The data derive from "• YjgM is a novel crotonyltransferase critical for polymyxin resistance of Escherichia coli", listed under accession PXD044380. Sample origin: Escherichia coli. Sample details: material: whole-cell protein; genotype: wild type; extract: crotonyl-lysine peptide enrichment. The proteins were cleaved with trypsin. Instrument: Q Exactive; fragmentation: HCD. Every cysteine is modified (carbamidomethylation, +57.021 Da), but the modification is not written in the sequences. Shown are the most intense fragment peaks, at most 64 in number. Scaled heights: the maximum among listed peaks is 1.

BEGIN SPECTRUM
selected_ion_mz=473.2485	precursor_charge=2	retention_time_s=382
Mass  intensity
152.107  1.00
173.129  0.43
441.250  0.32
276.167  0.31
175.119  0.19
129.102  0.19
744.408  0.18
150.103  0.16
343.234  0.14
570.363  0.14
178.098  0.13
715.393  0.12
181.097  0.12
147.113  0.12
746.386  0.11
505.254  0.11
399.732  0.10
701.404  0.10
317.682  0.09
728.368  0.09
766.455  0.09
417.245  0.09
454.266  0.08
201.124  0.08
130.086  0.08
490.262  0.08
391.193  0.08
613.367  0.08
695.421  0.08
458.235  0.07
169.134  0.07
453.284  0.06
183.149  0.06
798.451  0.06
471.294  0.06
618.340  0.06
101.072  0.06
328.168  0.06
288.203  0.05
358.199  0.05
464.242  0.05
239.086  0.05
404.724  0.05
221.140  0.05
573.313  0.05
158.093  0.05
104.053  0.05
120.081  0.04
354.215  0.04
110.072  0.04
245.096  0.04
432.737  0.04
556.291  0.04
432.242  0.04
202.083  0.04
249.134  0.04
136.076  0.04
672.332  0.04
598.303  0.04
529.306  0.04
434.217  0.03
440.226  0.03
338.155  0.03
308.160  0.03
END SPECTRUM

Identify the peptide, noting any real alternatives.
M(+15.99)PMVQK(+68.03)K (prob. 0.99)

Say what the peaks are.
101.072 immonium Q, 104.053 immonium M, 129.102 y1-H2O+, 130.086 y1-NH3+, 147.113 y1+, 181.097 b2-CH4SO+, 245.096 b2+, 343.234 y2+, 391.193 b6-H2O++, 399.732 y6++, 441.250 precursor-CH4SO++, 453.284 y3-H2O+, 454.266 y3-NH3+, 464.242 precursor-H2O++, 471.294 y3+, 570.363 y4+, 701.404 y5+, 798.451 y6+